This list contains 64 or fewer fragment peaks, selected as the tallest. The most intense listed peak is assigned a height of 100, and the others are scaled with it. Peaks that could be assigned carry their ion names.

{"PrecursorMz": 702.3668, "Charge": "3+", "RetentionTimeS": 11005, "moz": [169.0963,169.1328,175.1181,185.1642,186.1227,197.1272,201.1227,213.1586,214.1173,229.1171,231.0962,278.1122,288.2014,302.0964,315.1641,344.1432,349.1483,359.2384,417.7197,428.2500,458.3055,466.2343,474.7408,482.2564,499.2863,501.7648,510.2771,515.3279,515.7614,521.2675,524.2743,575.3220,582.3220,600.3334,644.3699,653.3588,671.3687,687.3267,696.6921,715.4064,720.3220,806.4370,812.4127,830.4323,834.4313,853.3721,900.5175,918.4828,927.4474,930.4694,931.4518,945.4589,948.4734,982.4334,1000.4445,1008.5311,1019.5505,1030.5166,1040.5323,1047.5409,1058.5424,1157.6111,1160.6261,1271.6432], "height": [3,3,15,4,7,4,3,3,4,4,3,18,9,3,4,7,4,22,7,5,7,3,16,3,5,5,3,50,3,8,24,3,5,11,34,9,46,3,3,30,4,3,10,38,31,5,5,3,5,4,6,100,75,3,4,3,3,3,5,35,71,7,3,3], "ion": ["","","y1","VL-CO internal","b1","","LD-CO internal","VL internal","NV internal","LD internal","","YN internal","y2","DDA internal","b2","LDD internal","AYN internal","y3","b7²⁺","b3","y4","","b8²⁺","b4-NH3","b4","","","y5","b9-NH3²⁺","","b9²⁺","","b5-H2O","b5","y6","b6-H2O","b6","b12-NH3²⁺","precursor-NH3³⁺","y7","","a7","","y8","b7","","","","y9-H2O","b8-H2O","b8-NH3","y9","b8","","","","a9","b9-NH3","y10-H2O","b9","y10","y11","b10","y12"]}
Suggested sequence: (+57.02)-KEIATAYNVLDDAEGVALR (confidence 0.65) or K(+57.02)EIATAYNVLDDAEGVALR (confidence 0.25)
The peaks do not settle the modification site.
Neutral mass: 2104.079 Da

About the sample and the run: Peptides were produced with trypsin as the protease. The spectra come from Q Exactive, and fragmentation was by HCD.